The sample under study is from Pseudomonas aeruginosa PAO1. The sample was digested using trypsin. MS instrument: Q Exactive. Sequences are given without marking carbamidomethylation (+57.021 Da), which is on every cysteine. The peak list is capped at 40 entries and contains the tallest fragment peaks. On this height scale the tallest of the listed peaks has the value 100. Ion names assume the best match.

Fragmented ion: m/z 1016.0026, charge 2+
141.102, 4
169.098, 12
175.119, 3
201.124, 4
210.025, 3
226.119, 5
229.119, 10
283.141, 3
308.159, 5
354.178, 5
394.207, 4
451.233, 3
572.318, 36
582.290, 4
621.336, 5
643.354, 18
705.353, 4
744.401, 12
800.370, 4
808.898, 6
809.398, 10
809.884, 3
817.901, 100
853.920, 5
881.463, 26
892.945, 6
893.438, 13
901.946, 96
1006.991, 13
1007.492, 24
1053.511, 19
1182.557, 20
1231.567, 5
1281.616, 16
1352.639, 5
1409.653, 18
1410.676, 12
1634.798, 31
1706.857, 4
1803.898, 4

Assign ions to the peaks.
175.119 y1, 572.318 y5, 643.354 y6, 744.401 y7, 881.463 y8, 1053.511 y10, 1182.557 y11, 1281.616 y12, 705.353 y14++, 1634.798 y16, 817.901 y16++, 901.946 y18++, 229.119 b2, 893.438 b18++, 808.898 y16-H2O++, 809.398 y16-NH3++, 892.945 y18-H2O++, 308.159 b3-H2O, 201.124 a2, 1006.991 precursor-H2O++, 1007.492 precursor-NH3++, 141.102 int(PA-CO), 169.098 int(PA), 226.119 int(PQ), 283.141 int(PQG), 354.178 int(APQG), 394.207 int(PAPQ), 451.233 int(PAPQG), 582.290 int(PQGAVE)

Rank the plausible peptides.
EVPAPQGAVEGDHTAPTQAR
Posterior probability: 0.99

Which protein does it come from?
Glucose dehydrogenase (gcd, Q9I1I5), residues 531 to 550.